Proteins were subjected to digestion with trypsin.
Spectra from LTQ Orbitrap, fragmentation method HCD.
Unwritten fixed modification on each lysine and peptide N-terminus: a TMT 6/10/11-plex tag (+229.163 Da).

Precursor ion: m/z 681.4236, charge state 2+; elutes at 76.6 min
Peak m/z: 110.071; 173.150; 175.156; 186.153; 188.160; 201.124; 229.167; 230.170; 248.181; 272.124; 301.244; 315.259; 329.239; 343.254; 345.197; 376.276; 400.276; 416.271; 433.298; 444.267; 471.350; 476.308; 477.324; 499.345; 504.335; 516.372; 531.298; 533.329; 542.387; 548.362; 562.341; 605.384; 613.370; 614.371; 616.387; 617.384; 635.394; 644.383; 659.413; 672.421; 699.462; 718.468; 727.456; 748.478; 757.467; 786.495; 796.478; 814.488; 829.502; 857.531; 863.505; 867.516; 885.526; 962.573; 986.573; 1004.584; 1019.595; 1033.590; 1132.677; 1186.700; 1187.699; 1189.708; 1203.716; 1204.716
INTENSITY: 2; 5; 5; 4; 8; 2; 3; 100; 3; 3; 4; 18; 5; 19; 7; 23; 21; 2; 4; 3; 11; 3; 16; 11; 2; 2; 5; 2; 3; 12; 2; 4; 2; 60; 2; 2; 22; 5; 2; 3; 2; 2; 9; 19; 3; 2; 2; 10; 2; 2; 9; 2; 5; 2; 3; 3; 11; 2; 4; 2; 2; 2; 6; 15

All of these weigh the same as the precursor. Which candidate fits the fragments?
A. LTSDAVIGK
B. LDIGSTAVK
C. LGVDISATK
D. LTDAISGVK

(C)
The number of matched b and y ions is 5 for A, 4 for B, 16 for C and 4 for D.

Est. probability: 99%
Peak annotations: y1 (376.276), y2 (477.324), y3 (548.362), y4 (635.394), y5 (748.478), y6 (863.505), y7 (962.573), y8 (1019.595), b1 (343.254), b2 (400.276), b3 (499.345), b4 (614.371), b5 (727.456), b6 (814.488), b7 (885.526), b8 (986.573), y4-H2O (617.384), b6-H2O (796.478), b7-H2O (867.516), a1 (315.259), a3 (471.350), a5 (699.462), a6 (786.495), a7 (857.531), precursor-H2O++ (672.421), internal-IS (201.124), internal-GVD (272.124), tag ion (230.170)
Likely co-fragmented peptide: VFGPGIEGK, 2+, precursor 681.42. Ions: y2 (433.298), b2 (476.308), b3 (533.329), y3 (562.341), y6 (829.502), y8 (1033.590)